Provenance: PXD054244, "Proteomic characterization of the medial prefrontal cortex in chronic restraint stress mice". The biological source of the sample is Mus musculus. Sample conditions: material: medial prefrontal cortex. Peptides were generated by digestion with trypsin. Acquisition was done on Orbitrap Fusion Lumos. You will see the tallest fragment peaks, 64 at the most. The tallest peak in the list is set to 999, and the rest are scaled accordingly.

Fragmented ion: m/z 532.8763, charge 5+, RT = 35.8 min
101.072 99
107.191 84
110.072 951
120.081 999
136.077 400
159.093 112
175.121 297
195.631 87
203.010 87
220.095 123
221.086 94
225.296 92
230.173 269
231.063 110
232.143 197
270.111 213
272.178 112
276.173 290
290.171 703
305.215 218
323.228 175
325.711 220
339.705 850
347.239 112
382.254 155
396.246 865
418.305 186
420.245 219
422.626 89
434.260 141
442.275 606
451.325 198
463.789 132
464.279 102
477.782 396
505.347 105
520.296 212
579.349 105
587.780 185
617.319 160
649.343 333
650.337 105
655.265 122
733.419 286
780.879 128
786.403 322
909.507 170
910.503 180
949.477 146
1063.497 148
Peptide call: [+304.2071]-HHVLYFPGDVQNYHEIMTR
Estimated confidence: 99%
Close rivals: none in contention
Elemental formula: C115[13C]7H179N31[15N]2O32S | Monoisotopic mass: 2659.3290 Da | Precursor mass error: +6.0 ppm | Intensity explained: 65% | Bond coverage: 12 of 18 | Source protein: Mitochondrial protein C2orf69 homolog (Q9D9H8) | Location: 82-100 | Taxon: Mus musculus | Precursor neutral mass: 2659.345 Da | Residues the ladder does not order: F6-Q11, I16-M17
Peaks accounted for:
m/z 120.081: Imm-F
m/z 110.072: Imm-H
m/z 396.246: b4 2+
m/z 339.705: b3 2+
m/z 290.171: b2 2+
m/z 442.275: b1
m/z 136.077: Imm-Y
m/z 477.782: b5 2+
m/z 649.343: y5
m/z 786.403: y6
m/z 175.121: y1
m/z 276.173: y2
m/z 305.215: cleaved tag
m/z 270.111: PGD internal
m/z 520.296: y4
m/z 587.780: y9-NH3 2+
m/z 1063.497: y8
m/z 949.477: y7
m/z 101.072: Imm-Q